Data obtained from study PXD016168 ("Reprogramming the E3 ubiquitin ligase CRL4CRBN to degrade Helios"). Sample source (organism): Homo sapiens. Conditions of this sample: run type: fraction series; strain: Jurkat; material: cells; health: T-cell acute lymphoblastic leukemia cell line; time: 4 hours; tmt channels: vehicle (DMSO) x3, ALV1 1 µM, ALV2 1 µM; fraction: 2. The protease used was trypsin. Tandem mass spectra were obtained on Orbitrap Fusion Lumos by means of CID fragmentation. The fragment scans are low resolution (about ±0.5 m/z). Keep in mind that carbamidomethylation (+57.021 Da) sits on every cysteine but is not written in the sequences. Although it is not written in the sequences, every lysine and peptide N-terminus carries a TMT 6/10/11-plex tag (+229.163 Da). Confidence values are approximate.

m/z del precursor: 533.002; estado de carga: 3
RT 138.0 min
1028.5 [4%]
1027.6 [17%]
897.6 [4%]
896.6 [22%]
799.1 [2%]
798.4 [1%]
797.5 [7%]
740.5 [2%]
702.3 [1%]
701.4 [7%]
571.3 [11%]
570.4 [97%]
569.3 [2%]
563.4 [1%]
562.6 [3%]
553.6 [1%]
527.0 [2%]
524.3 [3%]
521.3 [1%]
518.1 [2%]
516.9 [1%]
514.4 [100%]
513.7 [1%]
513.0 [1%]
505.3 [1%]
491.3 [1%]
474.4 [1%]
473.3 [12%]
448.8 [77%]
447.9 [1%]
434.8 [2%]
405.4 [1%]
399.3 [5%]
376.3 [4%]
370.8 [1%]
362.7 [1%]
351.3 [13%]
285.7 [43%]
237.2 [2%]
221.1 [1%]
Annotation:
y1 +K 376.3
y2 +P 473.3
y4 +MP 701.4
y4²⁺ 351.3
b5 740.5
b6 +G 797.5
b6²⁺ 399.3
b7 +V 896.6
b7²⁺ 448.8
y9-H2O²⁺ 569.3
y3²⁺ or b3²⁺ 285.7
y8²⁺ or b8²⁺ 514.4
y3 or b3 570.4
y8 or b8 1027.6
p-H2O³⁺ 527.0
y2 13C 474.4
y4 13C 702.3
b6 13C 798.4
b7 13C 897.6
Ranking:
1. IVQGLGVMPPK, probability 0.99
Mods: only the fixed ones | Explained intensity: 90% | Bond coverage: 5 of 10 | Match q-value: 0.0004 | Source protein: Nuclear factor related to kappa-B-binding protein (NFRKB, Q6P4R8) | Organism: Homo sapiens | Precursor neutral mass: 1595.984 Da